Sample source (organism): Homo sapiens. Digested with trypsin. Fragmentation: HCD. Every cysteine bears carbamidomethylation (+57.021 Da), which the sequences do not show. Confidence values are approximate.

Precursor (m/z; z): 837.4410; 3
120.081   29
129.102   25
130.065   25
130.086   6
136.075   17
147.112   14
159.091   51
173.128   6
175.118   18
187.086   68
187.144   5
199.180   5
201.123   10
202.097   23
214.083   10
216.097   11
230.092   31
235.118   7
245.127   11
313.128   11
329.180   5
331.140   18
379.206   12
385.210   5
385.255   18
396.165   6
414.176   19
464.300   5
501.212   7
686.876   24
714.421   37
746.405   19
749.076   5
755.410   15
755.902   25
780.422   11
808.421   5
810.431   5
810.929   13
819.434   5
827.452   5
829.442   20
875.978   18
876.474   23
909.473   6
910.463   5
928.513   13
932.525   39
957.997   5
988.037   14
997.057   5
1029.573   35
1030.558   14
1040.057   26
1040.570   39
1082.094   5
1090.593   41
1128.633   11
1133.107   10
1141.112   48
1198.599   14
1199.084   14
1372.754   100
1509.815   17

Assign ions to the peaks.
175.118 (y1 +R); 385.255 (y3 +PI); 714.421 (y6 +SNK); 829.442 (y7 +D); 928.513 (y8 +V); 1029.573 (y9 +T); 1128.633 (y10 +V); 1372.754 (y12 +PF); 686.876 (y12(2+)); 1509.815 (y13 +H); 755.410 (y13(2+)); 819.434 (y14(2+) +Q); 875.978 (y15(2+) +L); 932.525 (y16(2+) +L); 1040.057 (y18(2+) +SQ); 1090.593 (y19(2+) +T); 1141.112 (y20(2+) +T); 230.092 (b1 +(+43.01)-W); 331.140 (b2 +T); 746.405 (y13-H2O(2+)); 810.431 (y14-H2O(2+)); 810.929 (y14-NH3(2+)); 988.037 (y17-NH3(2+)); 1082.094 (y19-NH3(2+)); 313.128 (b2-H2O); 414.176 (b3-H2O); 501.212 (b4-H2O); 202.097 (a1); 173.128 (internal-VT-CO); 201.123 (internal-VT); 216.097 (internal-SQ); 235.118 (internal-HP); 245.127 (internal-PF); 329.180 (internal-SQL); 379.206 (internal-LQH); 120.081 (imm F); 159.091 (imm W); 876.474 (y15(2+)+i)

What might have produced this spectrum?
(+43.01)-WTTSQLLQHPFVTVDSNKPIR (firm)

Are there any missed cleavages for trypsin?
No missed sites.

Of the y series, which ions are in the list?
y1, y3, y6, y7, y8, y9, y10, y12, y13, y14, y15, y16, y18, y19 and y20.

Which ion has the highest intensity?
m/z 1372.754 represents y12, namely the last 12 residues (PFVTVDSNKPIR), charge 1+.